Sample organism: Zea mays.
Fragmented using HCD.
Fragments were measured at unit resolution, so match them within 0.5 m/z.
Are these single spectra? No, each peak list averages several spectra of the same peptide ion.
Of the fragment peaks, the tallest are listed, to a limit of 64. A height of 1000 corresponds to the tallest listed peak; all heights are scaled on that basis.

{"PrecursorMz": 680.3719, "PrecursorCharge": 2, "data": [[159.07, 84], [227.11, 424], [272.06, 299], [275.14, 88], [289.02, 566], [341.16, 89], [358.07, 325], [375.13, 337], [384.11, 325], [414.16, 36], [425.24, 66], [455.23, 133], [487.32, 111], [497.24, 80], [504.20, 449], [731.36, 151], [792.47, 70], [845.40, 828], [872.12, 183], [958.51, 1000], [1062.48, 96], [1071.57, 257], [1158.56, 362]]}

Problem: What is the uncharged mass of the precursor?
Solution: The m/z less the proton mass (1.00728), all multiplied by 2, is 1358.729 Da.

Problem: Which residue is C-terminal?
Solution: K (lysine).

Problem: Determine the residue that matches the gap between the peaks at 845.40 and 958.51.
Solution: Observed 113.11, residue mass 113.08, matched to leucine or isoleucine (L/I).

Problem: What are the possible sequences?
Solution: SNSLLDLIEDLK
Probability correct: 99%

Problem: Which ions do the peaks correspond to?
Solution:
- b3-17, 272.06
- b3, 289.02
- y3, 375.13
- b4-18, 384.11
- y7-18^2+, 414.16
- a5, 487.32
- b5-18, 497.24
- y4, 504.20
- y7, 845.40
- y8, 958.51
- y9, 1071.57
- y10, 1158.56

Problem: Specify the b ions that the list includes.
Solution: b3.

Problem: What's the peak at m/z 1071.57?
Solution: The annotation at m/z 1071.57 is y9, which stands for the last 9 residues (LLDLIEDLK), charge 1+.

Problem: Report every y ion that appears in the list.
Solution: y3, y4, y7, y8, y9 and y10.

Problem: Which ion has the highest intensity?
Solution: m/z 958.51, ion y8, the last 8 residues (LDLIEDLK), charge 1+.